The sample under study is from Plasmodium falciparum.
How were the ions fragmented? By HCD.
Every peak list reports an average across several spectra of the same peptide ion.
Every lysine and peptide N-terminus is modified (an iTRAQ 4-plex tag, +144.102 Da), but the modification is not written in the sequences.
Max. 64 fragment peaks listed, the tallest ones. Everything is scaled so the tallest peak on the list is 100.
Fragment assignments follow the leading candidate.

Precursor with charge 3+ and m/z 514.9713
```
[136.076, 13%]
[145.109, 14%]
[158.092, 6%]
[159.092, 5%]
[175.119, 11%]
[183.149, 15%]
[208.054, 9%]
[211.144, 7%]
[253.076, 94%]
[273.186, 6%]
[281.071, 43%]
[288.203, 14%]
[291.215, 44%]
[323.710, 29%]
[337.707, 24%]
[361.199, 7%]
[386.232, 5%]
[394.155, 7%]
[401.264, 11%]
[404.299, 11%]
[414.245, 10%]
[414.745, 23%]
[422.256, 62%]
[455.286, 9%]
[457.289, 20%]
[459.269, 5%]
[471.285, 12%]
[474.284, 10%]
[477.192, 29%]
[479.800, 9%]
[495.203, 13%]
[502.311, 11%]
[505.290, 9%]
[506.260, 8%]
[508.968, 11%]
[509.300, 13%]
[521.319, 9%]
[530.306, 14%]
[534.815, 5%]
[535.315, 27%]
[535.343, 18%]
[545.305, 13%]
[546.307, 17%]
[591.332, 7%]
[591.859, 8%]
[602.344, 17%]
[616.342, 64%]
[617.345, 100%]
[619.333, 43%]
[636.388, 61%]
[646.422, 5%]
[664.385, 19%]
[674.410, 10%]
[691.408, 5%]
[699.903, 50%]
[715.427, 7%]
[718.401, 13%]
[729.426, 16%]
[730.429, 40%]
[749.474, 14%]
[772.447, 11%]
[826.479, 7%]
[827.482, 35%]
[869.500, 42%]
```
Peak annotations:
175.12	y1 +R
361.20	y2 +W
474.28	y3 +I
602.34	y4 +Q
715.43	y5 +L
772.45	y6 +G
869.50	y7 +P
664.39	y10²⁺ +GKE
273.19	b3²⁺ +AGK
674.41	b4 +E
337.71	b4²⁺
386.23	b5²⁺ +P
414.75	b6²⁺ +G
471.29	b7²⁺ +L
535.32	b8²⁺ +Q
591.86	b9²⁺ +I
158.09	y1-NH3
646.42	a4
508.97	prec-H2O³⁺
509.30	prec-NH3³⁺
459.27	internal GKE
159.09	imm(W)
145.11	cleaved tag
Ranking:
1. AGKEPGLQIWR, 0.99
Modified residues: only the fixed ones
Monoisotopic mass: 1541.8922 Da
Intensity explained: 23%
Stretches of unproven order: G2-K3